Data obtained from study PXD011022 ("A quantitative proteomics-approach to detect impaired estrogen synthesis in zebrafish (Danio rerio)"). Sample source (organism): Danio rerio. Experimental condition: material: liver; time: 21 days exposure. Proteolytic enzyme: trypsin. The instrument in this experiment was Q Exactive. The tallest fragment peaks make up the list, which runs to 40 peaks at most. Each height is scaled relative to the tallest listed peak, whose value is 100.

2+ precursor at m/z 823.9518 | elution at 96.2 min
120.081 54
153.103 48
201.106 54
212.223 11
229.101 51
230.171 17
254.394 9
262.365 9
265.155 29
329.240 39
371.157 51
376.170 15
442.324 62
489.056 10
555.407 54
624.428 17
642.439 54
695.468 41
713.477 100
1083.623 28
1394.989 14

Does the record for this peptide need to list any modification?
Yes. To report: a TMT 6/10/11-plex tag on the N-terminus.

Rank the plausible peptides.
[+229.1629]-VIISAPSADAPMFV
Certainty: 99%
Runners-up: none found

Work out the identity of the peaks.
{"265.155": "y2", "329.240": "b1", "442.324": "b2", "555.407": "b3", "642.439": "b4", "713.477": "b5", "1083.623": "b9", "624.428": "b4-H2O", "695.468": "b5-H2O", "201.106": "PM-CO internal", "229.101": "PM internal", "371.157": "PSAD internal", "376.170": "PMF internal", "120.081": "imm. F", "230.171": "intact tag"}

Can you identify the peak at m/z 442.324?
m/z 442.324, ion b2, the first 2 residues (VI), charge 1+.

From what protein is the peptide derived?
Glyceraldehyde-3-phosphate dehydrogenase (gapdh, Q5XJ10), residues 117 to 130.

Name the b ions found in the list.
b1, b2, b3, b4, b5 and b9.